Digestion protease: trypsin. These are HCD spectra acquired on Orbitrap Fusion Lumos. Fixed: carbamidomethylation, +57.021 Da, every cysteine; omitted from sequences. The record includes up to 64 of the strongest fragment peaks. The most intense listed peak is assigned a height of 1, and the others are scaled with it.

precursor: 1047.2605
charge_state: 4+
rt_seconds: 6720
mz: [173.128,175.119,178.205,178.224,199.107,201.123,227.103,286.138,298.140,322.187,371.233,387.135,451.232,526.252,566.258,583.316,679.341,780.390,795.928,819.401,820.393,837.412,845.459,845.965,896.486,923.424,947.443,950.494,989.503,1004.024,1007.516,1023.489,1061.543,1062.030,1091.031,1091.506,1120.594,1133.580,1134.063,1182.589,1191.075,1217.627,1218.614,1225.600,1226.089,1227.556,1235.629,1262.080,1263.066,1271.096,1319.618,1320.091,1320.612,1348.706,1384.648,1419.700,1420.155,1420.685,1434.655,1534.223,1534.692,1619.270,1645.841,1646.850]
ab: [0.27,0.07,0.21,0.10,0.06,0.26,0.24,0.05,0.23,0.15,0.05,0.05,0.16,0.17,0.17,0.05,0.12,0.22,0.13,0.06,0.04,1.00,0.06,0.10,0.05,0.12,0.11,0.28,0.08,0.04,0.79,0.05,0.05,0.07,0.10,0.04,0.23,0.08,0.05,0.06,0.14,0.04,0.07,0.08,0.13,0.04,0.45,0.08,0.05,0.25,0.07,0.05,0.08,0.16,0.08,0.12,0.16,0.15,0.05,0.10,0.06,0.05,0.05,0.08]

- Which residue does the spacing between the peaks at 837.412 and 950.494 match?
  The residue mass of leucine or isoleucine (L/I) is 113.084, which matches the gap of 113.082.

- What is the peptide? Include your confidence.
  {"TVIGPDGHKEVTKEVVTSEDGSDCPEAIDLGIGTLDEFR": "99%"}

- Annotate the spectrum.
    175.119 y1
  322.187 y2
  451.232 y3
  566.258 y4
  679.341 y5
  780.390 y6
  837.412 y7
  950.494 y8
  1007.516 y9
  1120.594 y10
  1235.629 y11
  1348.706 y12
  1645.841 y15
  201.123 b2
  371.233 b4
  795.928 b15^2+
  845.459 b16^2+
  1004.024 b19^2+
  1061.543 b20^2+
  1191.075 b23^2+
  1271.096 b24^2+
  1319.618 b25^2+
  819.401 y7-18
  820.393 y7-17
  989.503 y9-18
  1217.627 b12-17
  1262.080 b24-18^2+
  173.128 a2
  199.107 internal-PE-28
  227.103 internal-PE
  286.138 internal-DLG
  298.140 internal-PEA
  387.135 internal-CPE
  526.252 internal-PEAID
  845.965 b16^2+ 13C
  1646.850 y15 13C

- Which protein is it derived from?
  Fibrinogen alpha chain (EGK_16176, G7MS63), residues 452 to 490 (not unique: other genes encoding it, 2).